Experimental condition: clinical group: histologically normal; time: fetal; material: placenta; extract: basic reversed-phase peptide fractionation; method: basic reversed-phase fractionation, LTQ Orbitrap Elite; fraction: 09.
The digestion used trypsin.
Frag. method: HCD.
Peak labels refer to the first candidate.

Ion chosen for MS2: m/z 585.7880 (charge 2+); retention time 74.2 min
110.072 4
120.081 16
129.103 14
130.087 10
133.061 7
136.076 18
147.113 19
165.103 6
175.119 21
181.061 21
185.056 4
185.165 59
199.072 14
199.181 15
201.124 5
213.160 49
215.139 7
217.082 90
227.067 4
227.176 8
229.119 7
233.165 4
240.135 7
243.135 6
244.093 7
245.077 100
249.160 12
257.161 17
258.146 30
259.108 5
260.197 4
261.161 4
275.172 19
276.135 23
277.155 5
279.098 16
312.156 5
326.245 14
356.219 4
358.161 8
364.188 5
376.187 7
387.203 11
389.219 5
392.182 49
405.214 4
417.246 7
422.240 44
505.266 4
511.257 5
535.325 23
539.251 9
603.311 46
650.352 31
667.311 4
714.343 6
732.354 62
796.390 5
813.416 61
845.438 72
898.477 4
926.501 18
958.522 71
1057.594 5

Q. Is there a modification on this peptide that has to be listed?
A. Yes. Modification(s): deamidation on Q2.

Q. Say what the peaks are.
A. y(1)+ (147.113), y(2)+ (275.172), y(3)+ (422.240), y(4)+ (535.325), y(5)+ (650.352), y(6)+ (813.416), y(7)+ (926.501), b(2)+ (245.077), b(3)+ (358.161), y(1)-H2O+ (129.103), y(1)-NH3+ (130.087), y(2)-H2O+ (257.161), y(2)-NH3+ (258.146), y(3)-NH3+ (405.214), y(6)-NH3+ (796.390), b(2)-H2O+ (227.067), a(2)+ (217.082), internal-DI-CO (201.124), internal-Q[Deamidated]I-CO (215.139), internal-DI (229.119), internal-IF-CO (233.165), internal-Q[Deamidated]I (243.135), internal-IY-CO (249.160), internal-IF (261.161), internal-FQ (276.135), internal-IY (277.155), internal-YD (279.098), internal-DIF (376.187), internal-IFQ (389.219), internal-IYD (392.182), internal-IYDI (505.266), internal-YDIF (539.251), immonium F (120.081), immonium Y (136.076)

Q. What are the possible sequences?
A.
* DQ[Deamidated]IYDIFQK (99%)

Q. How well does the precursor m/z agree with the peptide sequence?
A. The calculated m/z equals 585.7875; accordingly, the error equals +0.8 ppm.

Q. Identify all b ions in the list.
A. b2 and b3.

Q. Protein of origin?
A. Eukaryotic initiation factor 4A-I (EIF4A1, P60842), residues 194 to 202.